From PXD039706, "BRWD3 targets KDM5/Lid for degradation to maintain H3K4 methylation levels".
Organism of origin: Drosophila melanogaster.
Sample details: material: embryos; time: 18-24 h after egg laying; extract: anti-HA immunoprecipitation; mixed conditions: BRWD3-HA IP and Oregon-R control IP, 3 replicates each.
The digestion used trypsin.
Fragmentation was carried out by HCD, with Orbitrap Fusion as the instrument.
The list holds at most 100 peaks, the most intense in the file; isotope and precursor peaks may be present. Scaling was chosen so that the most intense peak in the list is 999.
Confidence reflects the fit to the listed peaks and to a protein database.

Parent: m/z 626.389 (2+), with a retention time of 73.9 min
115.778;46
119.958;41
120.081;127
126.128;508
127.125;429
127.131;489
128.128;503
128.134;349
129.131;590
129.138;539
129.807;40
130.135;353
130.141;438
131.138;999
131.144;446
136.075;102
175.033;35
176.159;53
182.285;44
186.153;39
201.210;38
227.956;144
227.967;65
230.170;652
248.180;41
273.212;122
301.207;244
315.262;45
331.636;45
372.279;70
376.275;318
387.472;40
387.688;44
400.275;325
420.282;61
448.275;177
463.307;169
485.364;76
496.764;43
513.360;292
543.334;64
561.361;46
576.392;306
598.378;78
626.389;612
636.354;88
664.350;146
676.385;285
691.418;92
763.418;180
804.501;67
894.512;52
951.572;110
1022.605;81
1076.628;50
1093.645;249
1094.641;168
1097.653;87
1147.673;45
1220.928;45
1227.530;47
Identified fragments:
y(1) +K[TMT6plex]: 376.275
y(3) +SL: 576.392
y(4) +D: 691.418
y(5) +L: 804.501
y(6) +F: 951.572
b(1) +[TMT6plex]-A: 301.207
b(2) +F: 448.275
b(3) +L: 561.361
b(4) +D: 676.385
b(5) +S: 763.418
a(1): 273.212
a(2): 420.282
precursor²⁺: 626.389
imm. F: 120.081
whole tag: 230.170
tag reporter: 126.128
tag reporter: 127.125
tag reporter: 127.131
tag reporter: 128.128
tag reporter: 128.134
tag reporter: 129.131
tag reporter: 129.138
tag reporter: 130.135
tag reporter: 130.141
tag reporter: 131.138
tag reporter: 131.144
Sequence: [TMT6plex]-AFLDSLK[TMT6plex], 99%
Chemical formula: C53[13C]8H100N10[15N]2O15
Cleavages seen: 6 of 6
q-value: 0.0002
Precursor neutral mass: 1250.763 Da
Order taken from the database: none